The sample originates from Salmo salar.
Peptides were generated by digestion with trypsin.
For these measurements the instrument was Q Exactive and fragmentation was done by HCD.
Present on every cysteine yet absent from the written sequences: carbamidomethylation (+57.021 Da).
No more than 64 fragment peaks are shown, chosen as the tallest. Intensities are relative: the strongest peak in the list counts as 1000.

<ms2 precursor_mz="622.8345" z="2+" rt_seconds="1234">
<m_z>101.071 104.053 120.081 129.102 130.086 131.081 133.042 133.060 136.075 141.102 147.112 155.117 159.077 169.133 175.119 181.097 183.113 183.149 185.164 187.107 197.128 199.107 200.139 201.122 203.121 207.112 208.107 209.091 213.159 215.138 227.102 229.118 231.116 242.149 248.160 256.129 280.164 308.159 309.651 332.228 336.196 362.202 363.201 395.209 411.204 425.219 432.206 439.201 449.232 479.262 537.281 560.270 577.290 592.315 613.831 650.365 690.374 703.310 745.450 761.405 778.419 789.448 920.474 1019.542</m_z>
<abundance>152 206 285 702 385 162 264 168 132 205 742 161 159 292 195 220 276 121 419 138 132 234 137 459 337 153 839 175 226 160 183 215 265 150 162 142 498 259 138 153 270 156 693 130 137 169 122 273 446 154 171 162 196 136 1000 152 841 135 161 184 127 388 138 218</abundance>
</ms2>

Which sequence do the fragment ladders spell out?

Charge 2+ and m/z 622.8345 put the neutral mass of the precursor at 1243.654 Da.

y series, C-terminal end first, starting from the mass of water plus a proton (19.018):
y1 147.112: +128.094 = K
y2 248.160: +101.048 = T
y3 362.202: +114.042 = N
y4 449.232: +87.030 = S
y5 577.290: +128.058 = Q
y6 690.374: +113.084 = L/I
y7 789.448: +99.074 = V
y8 920.474: +131.026 = M
y9 1019.542: +99.068 = V
Subtract the last y ion from the whole peptide (MH+): 225.12 = possibly P + Q (order not shown)

The steps fix [gap 225.12]VMVLQSNTK, where a mass stands for residues that they leave open. Each L may be isoleucine.

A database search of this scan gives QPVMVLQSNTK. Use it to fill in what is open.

QP weighs 225.111, for the gap of 225.12.
The peptide's calculated mass is 1243.659 Da.

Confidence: 0.99
Peak identities: 101.071 (a1); 104.053 (immonium M); 129.102 (y1-H2O); 130.086 (y1-NH3); 147.112 (y1); 169.133 (int(PV-CO)); 185.164 (int(VL-CO)); 197.128 (int(PV)); 203.121 (int(VM-CO)); 208.107 (b2-H2O); 209.091 (b2-NH3); 213.159 (int(VL)); 231.116 (int(VM)); 242.149 (int(LQ)); 248.160 (y2); 308.159 (b3-NH3); 362.202 (y3); 432.206 (y4-NH3); 439.201 (b4-NH3); 449.232 (y4); 537.281 (b5-H2O); 560.270 (y5-NH3); 577.290 (y5); 613.831 (prec-H2O^2+); 650.365 (b6-H2O); 690.374 (y6); 778.419 (b7-H2O); 789.448 (y7); 920.474 (y8); 1019.542 (y9)